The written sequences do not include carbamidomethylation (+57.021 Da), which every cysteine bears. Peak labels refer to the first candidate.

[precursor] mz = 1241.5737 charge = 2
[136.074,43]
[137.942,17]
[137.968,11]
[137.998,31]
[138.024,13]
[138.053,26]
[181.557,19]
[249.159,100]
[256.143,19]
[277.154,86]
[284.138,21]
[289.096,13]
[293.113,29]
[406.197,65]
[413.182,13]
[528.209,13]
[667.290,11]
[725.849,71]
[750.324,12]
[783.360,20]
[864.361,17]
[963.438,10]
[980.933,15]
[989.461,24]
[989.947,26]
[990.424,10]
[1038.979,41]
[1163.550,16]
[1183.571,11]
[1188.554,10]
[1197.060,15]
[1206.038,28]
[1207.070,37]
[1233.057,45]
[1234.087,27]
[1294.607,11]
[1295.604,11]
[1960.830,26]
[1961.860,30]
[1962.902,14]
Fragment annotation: 750.32 y6, 864.36 y7, 963.44 y8, 1163.55 y10, 1294.61 y11, 725.85 y12 2+, 783.36 y13 2+, 989.46 y16 2+, 1038.98 y17 2+, 277.15 b2, 406.20 b3, 1188.55 b9, 1197.06 b19 2+, 1960.83 y16-NH3, 980.93 y16-NH3 2+, 249.16 a2, 1233.06 parent-NH3 2+, 256.14 int(PW-CO), 284.14 int(PW), 289.10 int(CQ), 293.11 int(YE), 413.18 int(PWE), 528.21 int(PWED), 136.07 imm(Y), 1295.60 y11 13C
Best candidate: IYEVPWEDRMSLVNSRCQEA [almost certain, 99%]
Modified residues: only the fixed ones
Formula: C106H164N30O35S2
Backbone bonds with an ion: 11 of 19
Neutral mass: 2481.133 Da

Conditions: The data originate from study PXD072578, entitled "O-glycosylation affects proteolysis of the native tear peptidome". Sample origin: Homo sapiens. Experimental condition: material: tear fluid; extract: endogenous peptides (10 kDa filtrate). The samples were not digested with a protease. Instrument: Orbitrap Eclipse, HCD.